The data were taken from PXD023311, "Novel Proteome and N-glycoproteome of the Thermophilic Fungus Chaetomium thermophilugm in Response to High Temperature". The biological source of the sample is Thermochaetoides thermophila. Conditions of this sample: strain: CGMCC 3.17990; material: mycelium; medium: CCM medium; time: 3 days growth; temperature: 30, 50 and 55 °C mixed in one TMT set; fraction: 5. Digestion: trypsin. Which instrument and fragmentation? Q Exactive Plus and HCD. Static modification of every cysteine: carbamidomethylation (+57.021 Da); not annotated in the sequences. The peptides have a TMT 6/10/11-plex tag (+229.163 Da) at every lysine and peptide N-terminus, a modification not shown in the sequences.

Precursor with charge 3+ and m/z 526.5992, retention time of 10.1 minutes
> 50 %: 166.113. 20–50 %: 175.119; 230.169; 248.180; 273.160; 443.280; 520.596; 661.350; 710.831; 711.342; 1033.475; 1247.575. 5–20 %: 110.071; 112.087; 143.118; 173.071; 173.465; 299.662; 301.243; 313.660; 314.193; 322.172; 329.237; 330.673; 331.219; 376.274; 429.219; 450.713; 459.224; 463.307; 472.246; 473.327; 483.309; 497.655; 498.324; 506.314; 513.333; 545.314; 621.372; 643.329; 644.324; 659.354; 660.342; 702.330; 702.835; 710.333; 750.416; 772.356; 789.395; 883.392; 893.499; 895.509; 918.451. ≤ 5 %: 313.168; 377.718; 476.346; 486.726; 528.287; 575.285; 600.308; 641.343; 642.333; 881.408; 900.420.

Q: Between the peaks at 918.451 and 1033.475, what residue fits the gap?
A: Between the peaks lies a gap of 115.024, matching aspartate (D), for which the residue mass is 115.027.

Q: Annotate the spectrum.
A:
175.119	y1
331.219	y2
166.113	y2^2
545.314	y4
273.160	y4^2
660.342	y5
330.673	y5^2
459.224	y7^2
329.237	b1
443.280	b2
661.350	b3
918.451	b5
1033.475	b6
1247.575	b8
314.193	y2-NH3
429.219	y3-NH3
528.287	y4-NH3
642.333	y5-H2O
772.356	y6-NH3
900.420	y7-NH3
450.713	y7-NH3^2
644.324	b3-NH3
301.243	a1
520.596	p-H2O^3
789.395	p^2
112.087	imm(R-NH3)
230.169	tag ion

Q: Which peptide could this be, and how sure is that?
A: VNW(diox)QEDVDRR
Confidence: strong, 90%

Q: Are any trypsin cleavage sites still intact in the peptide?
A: n = 1; after R9.

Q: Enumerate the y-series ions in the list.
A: y1, y2, y4, y5 and y7.

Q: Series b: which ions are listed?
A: b1, b2, b3, b5, b6 and b8.

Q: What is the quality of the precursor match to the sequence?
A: The error is -2.5 ppm, given a calculated m/z of 526.6005.